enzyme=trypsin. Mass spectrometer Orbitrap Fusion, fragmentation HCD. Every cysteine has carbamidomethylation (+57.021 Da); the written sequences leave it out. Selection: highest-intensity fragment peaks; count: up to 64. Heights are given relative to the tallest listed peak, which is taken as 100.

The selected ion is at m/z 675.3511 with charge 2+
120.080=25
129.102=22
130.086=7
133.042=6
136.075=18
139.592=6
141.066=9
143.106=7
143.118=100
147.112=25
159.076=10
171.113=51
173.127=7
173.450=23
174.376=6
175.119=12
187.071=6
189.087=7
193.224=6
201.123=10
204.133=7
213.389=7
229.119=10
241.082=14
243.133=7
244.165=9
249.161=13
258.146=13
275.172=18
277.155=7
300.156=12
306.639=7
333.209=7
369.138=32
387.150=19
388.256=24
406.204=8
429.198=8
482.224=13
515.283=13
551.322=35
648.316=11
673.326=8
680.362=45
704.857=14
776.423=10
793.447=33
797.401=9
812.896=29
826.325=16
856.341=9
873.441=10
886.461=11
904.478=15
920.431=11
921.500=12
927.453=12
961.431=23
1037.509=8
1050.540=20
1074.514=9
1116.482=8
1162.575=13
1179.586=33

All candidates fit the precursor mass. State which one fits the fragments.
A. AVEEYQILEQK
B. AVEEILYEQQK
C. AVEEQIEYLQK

Choice C (AVEEQIEYLQK).

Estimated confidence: near certain
Peak labels:
* 147.112 = y1
* 275.172 = y2
* 388.256 = y3
* 551.322 = y4
* 680.362 = y5
* 793.447 = y6
* 921.500 = y7
* 1050.540 = y8
* 1179.586 = y9
* 171.113 = b2
* 300.156 = b3
* 429.198 = b4
* 129.102 = y1-H2O
* 130.086 = y1-NH3
* 258.146 = y2-NH3
* 776.423 = y6-NH3
* 904.478 = y7-NH3
* 1162.575 = y9-NH3
* 143.118 = a2
* 201.123 = int(VE-CO)
* 229.119 = int(VE)
* 243.133 = int(IE)
* 249.161 = int(YL-CO)
* 277.155 = int(YL)
* 369.138 = int(EEQ-H2O)
* 387.150 = int(EEQ)
* 136.075 = imm Y